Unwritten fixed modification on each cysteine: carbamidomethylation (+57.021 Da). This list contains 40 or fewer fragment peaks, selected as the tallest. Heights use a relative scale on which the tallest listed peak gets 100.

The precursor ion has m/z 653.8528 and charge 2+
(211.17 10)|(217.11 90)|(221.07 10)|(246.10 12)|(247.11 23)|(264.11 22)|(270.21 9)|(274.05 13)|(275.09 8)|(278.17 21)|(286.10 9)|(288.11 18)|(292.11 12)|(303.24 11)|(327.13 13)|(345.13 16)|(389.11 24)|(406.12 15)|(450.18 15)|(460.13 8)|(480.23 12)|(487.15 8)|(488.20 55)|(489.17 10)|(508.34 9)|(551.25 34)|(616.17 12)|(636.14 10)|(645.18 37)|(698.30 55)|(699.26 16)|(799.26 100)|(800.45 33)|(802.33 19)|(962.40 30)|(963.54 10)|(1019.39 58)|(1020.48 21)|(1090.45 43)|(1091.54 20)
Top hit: QYNVWKPLMK
Estimated probability: 99%
Calculated mass: 1305.6904 Da; Error: +0.5 ppm; Backbone bonds with an ion: 5 of 9; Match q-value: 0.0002; Measured neutral mass: 1305.691 Da
Annotated peaks: 278.17 (y2), 488.20 (y4), 616.17 (y5), 508.34 (y8²⁺), 292.11 (b2), 406.12 (b3), 274.05 (b2-H2O), 389.11 (b3-NH3), 487.15 (b4-H2O), 264.11 (a2), 802.33 (y6 or b6-NH3), 645.18 (precursor-H2O²⁺), 489.17 (y4 M+1)

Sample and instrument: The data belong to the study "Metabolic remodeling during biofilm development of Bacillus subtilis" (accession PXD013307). The sample was prepared from Bacillus subtilis subsp. subtilis NCIB 3610 = ATCC 6051 = DSM 10. Experimental condition: strain: NCIB 3610; material: pellicle biofilm cells; time: 28 h. Enzyme: trypsin. For these spectra the fragmentation method was HCD. Fragment masses are of low resolution, good to about 0.5 m/z.